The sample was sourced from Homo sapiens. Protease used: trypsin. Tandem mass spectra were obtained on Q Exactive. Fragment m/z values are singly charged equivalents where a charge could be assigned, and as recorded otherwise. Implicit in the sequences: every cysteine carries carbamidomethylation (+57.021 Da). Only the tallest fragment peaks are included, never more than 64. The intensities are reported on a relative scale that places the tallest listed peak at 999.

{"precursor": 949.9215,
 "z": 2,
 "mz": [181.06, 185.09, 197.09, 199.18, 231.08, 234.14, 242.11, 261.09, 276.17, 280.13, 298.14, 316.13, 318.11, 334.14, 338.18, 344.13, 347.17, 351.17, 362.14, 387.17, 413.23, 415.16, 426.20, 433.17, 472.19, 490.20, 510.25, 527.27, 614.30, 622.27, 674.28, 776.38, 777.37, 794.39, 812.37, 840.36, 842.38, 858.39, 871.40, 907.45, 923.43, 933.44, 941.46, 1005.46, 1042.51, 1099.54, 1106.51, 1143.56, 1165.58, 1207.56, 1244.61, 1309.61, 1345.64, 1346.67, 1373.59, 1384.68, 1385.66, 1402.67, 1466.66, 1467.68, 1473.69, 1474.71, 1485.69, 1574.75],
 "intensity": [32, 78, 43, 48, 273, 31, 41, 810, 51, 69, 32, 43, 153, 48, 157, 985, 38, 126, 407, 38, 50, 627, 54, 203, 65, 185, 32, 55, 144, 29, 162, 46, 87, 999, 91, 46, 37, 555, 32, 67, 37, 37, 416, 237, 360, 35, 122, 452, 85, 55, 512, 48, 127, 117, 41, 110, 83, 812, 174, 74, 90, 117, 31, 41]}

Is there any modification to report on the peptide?
Yes. Reportable: acetylation on the N-terminus, oxidation on M2 and oxidation on M12.

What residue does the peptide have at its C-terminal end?
R, that is, arginine.

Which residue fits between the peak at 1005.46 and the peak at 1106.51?
The two peaks differ by 101.05; this matches threonine (T), residue mass 101.05.

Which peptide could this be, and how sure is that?
(ac)-AM(ox)TAGTTTTFPM(ox)SNHTR
Confidence: near certain, 99%
Other candidates: none

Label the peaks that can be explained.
{"y2": 276.17, "y3": 413.23, "y4": 527.27, "y5": 614.30, "y7": 858.39, "y8": 1005.46, "y9": 1106.51, "y10": 1207.56, "y13": 1466.66, "b2": 261.09, "b3": 362.14, "b4": 433.17, "b5": 490.20, "y4-NH3": 510.25, "y7-CH4SO": 794.39, "y8-CH4SO": 941.46, "y9-CH4SO": 1042.51, "y10-CH4SO": 1143.56, "y11-CH4SO": 1244.61, "y13-CH4SO": 1402.67, "y15-CH4SO": 1574.75, "b2-CH4SO": 197.09, "b3-CH4SO": 298.14, "b3-H2O": 344.13, "b4-H2O": 415.16, "b5-CH4SO": 426.20, "b5-H2O": 472.19, "b7-H2O": 674.28, "a3": 334.14}

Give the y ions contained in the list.
y2, y3, y4, y5, y7, y8, y9, y10 and y13.

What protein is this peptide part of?
Serine/threonine-protein kinase 38-like (STK38L, Q9Y2H1), residues 2 to 18.

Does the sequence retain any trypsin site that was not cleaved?
No.